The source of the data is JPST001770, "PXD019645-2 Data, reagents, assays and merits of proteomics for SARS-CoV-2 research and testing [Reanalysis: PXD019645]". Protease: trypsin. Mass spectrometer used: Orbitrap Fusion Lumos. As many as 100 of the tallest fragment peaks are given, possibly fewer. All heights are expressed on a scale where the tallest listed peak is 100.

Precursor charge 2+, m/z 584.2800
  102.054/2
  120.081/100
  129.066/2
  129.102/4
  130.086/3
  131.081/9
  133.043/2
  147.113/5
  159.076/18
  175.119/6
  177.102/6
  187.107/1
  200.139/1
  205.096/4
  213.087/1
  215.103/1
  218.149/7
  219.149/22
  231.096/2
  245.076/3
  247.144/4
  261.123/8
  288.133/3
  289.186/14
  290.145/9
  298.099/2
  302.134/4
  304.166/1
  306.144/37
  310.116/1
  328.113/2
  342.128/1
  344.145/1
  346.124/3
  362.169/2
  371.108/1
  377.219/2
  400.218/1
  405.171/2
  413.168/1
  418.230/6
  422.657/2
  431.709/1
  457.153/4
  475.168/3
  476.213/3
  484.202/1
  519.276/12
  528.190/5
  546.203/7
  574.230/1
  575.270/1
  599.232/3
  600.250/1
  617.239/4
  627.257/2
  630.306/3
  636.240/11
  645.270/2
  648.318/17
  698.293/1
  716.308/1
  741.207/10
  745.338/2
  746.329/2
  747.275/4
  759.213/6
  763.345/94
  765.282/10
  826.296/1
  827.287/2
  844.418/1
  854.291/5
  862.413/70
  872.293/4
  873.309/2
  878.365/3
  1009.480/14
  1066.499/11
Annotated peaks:
- y1, 147.113
- y2, 218.149
- y3, 289.186
- y4, 418.230
- y5, 519.276
- y6, 648.318
- y7, 763.345
- y8, 862.413
- y8^2, 431.709
- y9, 1009.480
- y10, 1066.499
- b2, 159.076
- b3, 306.144
- y1-H2O, 129.102
- y1-NH3, 130.086
- y2-H2O, 200.139
- y4-H2O, 400.218
- y6-H2O, 630.306
- y7-H2O, 745.338
- b3-H2O, 288.133
- a2, 131.081
- parent-H2O^2, 575.270
- internal-GF-CO, 177.102
- internal-VD-CO, 187.107
- internal-GF, 205.096
- internal-ET-H2O, 213.087
- internal-VD, 215.103
- internal-FV-CO, 219.149
- internal-ET, 231.096
- internal-DE, 245.076
- internal-FV, 247.144
- internal-TEA, 302.134
- internal-GFV, 304.166
- internal-DET-H2O, 328.113
- internal-VDE, 344.145
- internal-DET, 346.124
- internal-FVD, 362.169
- internal-DETE, 475.168
- immonium E, 102.054
- immonium F, 120.081
Candidate: TGFVDETEAAK
Assignment confidence: very high, 99%
Modifications: none
Monoisotopic mass: 1166.5455 Da
Error: -0.1 ppm
Backbone bonds with an ion: 10 of 10
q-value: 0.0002
Measured neutral mass: 1166.545 Da